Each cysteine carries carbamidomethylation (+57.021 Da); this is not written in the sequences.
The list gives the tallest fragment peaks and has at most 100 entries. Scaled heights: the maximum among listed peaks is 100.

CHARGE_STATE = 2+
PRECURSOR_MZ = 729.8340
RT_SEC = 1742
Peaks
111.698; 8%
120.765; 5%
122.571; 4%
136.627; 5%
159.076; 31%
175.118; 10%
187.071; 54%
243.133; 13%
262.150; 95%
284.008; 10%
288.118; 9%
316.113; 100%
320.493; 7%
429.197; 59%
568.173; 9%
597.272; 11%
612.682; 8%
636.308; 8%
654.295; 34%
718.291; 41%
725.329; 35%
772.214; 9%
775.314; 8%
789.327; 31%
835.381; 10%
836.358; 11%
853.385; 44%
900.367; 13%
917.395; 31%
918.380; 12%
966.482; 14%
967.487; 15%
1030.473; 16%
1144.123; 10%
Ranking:
  DAELIQAGHM(+15.99)DSR (near certain, 99%)
Formula: C58H95N19O23S
Monoisotopic mass: 1457.6569 Da
Matched intensity: 80%
Bonds covered: 8 of 12
Protein: Bromodomain-containing protein 8 (BRD8, Q9H0E9)
Position in protein: 125-137
Species: Homo sapiens
Observed mass: 1457.653 Da
Annotation:
y1+ +R	175.118
y2+ +S	262.150
y6+	718.291
y7+ +A	789.327
y8+ +Q	917.395
y9+ +I	1030.473
b2+ +DA	187.071
b3+ +E	316.113
b4+ +L	429.197
y5-CH4SO+	597.272
y6-CH4SO+	654.295
y7-CH4SO+	725.329
y8-CH4SO+	853.385
y8-NH3+	900.367
a2+	159.076
a3+	288.118
internal EL	243.133

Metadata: Species of origin: Homo sapiens. The proteins underwent trypsin digestion. Fragmentation was done with HCD.